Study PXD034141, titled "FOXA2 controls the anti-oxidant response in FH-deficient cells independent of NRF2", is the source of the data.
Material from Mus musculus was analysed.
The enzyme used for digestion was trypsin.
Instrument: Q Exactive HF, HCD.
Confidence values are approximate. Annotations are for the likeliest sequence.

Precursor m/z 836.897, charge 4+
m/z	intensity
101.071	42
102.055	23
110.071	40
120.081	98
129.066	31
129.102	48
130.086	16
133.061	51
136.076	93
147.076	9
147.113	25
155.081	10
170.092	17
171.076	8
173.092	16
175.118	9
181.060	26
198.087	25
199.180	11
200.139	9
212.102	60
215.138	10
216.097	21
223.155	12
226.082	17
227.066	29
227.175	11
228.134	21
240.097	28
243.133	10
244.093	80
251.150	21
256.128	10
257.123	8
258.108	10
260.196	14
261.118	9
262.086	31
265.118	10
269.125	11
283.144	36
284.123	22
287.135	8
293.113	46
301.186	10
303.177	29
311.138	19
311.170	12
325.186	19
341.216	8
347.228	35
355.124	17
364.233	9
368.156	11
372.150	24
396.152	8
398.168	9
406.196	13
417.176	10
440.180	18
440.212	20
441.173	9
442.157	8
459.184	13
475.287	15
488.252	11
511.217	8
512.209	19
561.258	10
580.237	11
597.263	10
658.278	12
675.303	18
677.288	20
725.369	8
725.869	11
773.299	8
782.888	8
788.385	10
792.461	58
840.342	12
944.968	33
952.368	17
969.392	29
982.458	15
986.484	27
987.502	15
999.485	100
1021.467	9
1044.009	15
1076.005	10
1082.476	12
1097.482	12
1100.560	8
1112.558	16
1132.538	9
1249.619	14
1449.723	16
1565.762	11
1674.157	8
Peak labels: 147.11 [y1], 260.20 [y2], 347.23 [y3], 475.29 [y4], 792.46 [y7], 1449.72 [y12], 725.37 [y12^2], 782.89 [y13^2], 944.97 [y16^2], 244.09 [b2], 372.15 [b3], 459.18 [b4], 677.29 [b6], 840.34 [b7], 969.39 [b8], 1082.48 [b9], 129.10 [y1-H2O], 130.09 [y1-NH3], 226.08 [b2-H2O], 227.07 [b2-NH3], 355.12 [b3-NH3], 441.17 [b4-H2O], 442.16 [b4-NH3], 512.21 [b5-H2O], 952.37 [b8-NH3], 216.10 [a2], 269.13 [int QSA-H2O], 287.14 [int QSA], 325.19 [int PNL], 341.22 [int ILN], 406.20 [int YEI], 440.18 [int FYE], 440.21 [int PNLN[Deamidated]], 488.25 [int ILNM[Oxidation]], 511.22 [int AFYE], 101.07 [imm. Q], 102.06 [imm. E], 120.08 [imm. F], 136.08 [imm. Y], 725.87 [y12^2 isotope]
Suggested sequence: DQQSAFYEILNM[Oxidation]PNLN[Deamidated]EEQRN[Deamidated]GFIQSLK (85%); or DQQSAFYEILNM[Oxidation]PN[Deamidated]LNEEQRN[Deamidated]GFIQSLK (5%)
The peaks do not settle the modification site.
Formula: C145H222N38O51S | Explained intensity: 48% | Backbone bonds with an ion: 15 of 27 | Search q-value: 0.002 | Protein's organism: Staphylococcus aureus | Measured neutral mass: 3343.559 Da